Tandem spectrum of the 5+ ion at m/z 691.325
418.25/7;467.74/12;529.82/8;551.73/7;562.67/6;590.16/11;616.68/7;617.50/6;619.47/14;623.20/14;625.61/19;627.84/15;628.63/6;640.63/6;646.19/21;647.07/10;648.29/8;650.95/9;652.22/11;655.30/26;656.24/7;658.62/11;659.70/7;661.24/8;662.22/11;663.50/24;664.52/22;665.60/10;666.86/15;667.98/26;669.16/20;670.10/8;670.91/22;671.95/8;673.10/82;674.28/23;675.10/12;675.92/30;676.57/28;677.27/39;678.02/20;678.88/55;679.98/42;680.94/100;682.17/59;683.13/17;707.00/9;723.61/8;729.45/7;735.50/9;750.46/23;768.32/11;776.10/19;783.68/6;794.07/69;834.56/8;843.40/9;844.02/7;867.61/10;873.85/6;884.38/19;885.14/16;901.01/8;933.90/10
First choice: KHPSNASIVDTVDSNSDVSSSAQNNNQTPSSHK
Assignment confidence: 99%
Elemental formula: C138H222N46O58
Cleavages seen: 7 of 32
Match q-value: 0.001
Protein match: MAP-homologous protein 1 (MHP1, P43638)
Position in protein: 351-383
Taxon: Saccharomyces cerevisiae
Residues whose order the peaks leave open: K1-I8, D10-V12, D13-S16, S21-K33
What each peak is:
418.25 → b8++
467.74 → b9++
625.61 → b12++
680.94 → b20+++
794.07 → y15++
843.40 → y16++
884.38 → b17++
901.01 → y17++
933.90 → b18++

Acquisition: The sample derives from Saccharomyces cerevisiae. The study looks for older proteins that are asymmetrically kept by budding yeast mother cells during division. Cells were synchronized in G1 with alpha-factor mating pheromone, then grown through one cycle while newly made proteins were labelled with a stable isotope amino acid. Mother and daughter cells were then separated and analysed in three datasets, each split into fractions. Recorded for this sample: material: mother cells; treatment: alpha-factor synchronization; time: one cell cycle after G1 release; fraction: fraction 12. The peptides result from digestion with trypsin. Data were collected on LTQ Orbitrap. MS2 resolution: low (0.5 m/z tolerance).